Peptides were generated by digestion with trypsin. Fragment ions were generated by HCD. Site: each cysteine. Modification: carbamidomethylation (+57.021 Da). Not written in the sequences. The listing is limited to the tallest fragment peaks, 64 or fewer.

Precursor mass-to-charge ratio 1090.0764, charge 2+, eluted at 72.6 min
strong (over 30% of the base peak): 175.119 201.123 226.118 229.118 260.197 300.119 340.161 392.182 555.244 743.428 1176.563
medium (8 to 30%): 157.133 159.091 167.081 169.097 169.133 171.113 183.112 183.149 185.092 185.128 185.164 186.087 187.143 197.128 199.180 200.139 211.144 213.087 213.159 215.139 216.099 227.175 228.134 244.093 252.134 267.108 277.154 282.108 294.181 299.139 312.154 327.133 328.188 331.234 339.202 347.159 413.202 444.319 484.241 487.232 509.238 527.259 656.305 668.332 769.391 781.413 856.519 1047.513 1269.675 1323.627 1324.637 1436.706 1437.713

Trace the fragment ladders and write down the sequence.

With m/z 1090.0764 and charge 2+, the precursor has a neutral mass of 2178.138 Da.

y ladder (C-terminus first), start = water + proton (19.018):
y2 260.197: +241.179 = tentatively K + L/I, order unknown
y3 331.234: +71.037 = A
y4 444.319: +113.085 = L/I
y ion 743.428: +299.109 = an open gap
y ion 856.519: +113.091 = L/I
y ion 1269.675: +413.156 = an open gap
Last y ion to MH+: 909.47 = an open gap

b ladder, starting at 1.007 for a proton, read from the N-terminus:
b2 229.118: +228.111 = tentatively D + L/I, or E + V, or M + P, order unknown
b3 392.182: +163.064 = Y
b4 555.244: +163.062 = Y
b5 668.332: +113.088 = L/I
b6 781.413: +113.081 = L/I
b8 1047.513: +266.100 = tentatively E + H, order unknown
b9 1176.563: +129.050 = E
b10 1323.627: +147.064 = F
b11 1436.706: +113.079 = L/I

The complement of y 1269.675 lies 129.06 from b 781.413: E
The complement of y 1269.675 lies 137.04 from b 1047.513: H

What the steps support is [gap 228.111]YYLLEHEFL[gap 299.109]LA[gap 241.179]; they leave the rest open. L is written for L/I.

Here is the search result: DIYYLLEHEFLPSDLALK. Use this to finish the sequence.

Gap 228.111 -> DI (228.111)
Gap 299.109 -> PSD (299.112)
Gap 241.179 -> LK (241.179)
Calculated mass 2178.125 Da; observed 2178.138 Da.

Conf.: probable, 90%
Labelled peaks:
201.12	a2
229.12	b2
260.20	y2
282.11	int PSD-H2O
300.12	int PSD
331.23	y3
392.18	b3
413.20	int LPSD
444.32	y4
484.24	int PSDLA
509.24	int LEHE
527.26	int HEFL
555.24	b4
668.33	b5
743.43	y7
781.41	b6
856.52	y8
1047.51	b8
1176.56	b9
1269.68	y11
1323.63	b10
1324.64	b10 iso1
1436.71	b11
1437.71	b11 iso1